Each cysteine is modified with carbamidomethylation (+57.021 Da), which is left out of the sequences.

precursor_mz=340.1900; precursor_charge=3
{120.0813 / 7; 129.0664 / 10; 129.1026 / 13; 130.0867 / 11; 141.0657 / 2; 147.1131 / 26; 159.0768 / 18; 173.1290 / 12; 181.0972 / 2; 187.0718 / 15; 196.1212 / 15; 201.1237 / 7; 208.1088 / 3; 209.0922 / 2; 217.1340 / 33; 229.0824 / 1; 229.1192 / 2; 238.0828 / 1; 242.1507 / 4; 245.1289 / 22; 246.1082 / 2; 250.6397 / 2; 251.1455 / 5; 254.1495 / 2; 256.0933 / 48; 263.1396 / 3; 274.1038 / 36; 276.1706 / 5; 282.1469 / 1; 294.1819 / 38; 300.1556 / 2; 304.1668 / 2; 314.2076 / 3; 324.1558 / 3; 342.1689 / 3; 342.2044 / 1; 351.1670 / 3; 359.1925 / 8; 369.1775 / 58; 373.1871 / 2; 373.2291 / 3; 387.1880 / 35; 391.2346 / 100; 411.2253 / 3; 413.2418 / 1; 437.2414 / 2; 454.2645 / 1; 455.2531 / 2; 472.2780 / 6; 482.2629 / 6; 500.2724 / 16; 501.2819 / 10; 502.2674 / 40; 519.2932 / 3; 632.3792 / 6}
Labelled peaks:
mz,ion
120.0813,immonium F
129.1026,y1-H2O+
130.0867,y1-NH3+
147.1131,y1+
159.0768,a2+
173.1290,internal SL-CO
187.0718,b2+
196.1212,y3++
201.1237,internal SL
217.1340,internal PF-CO
242.1507,internal LQ
245.1289,internal PF
246.1082,a3+
256.0933,b3-H2O+
274.1038,b3+
276.1706,y2-H2O+
294.1819,y2+
314.2076,internal SLL
359.1925,a4+
369.1775,b4-H2O+
373.1871,internal QPF
387.1880,b4+
391.2346,y3+
472.2780,a5+
482.2629,b5-H2O+
500.2724,b5+
501.2819,y4-H2O+
502.2674,y4-NH3+
519.2932,y4+
632.3792,y5+
Best hit: DASLLQPFK
Certainty: high
Elemental formula: C47H75N11O14
Calculated mass: 1017.5495 Da
Precursor mass error: -1.3 ppm
Intensity explained: 90%
Bond coverage: 7 of 8
Protein: NAD kinase (NADK, O95544)
Order not fixed by the main ion series: D1-A2

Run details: In terms of species, the sample is from Homo sapiens. Digestion enzyme: trypsin. Note that fragmentation was by HCD.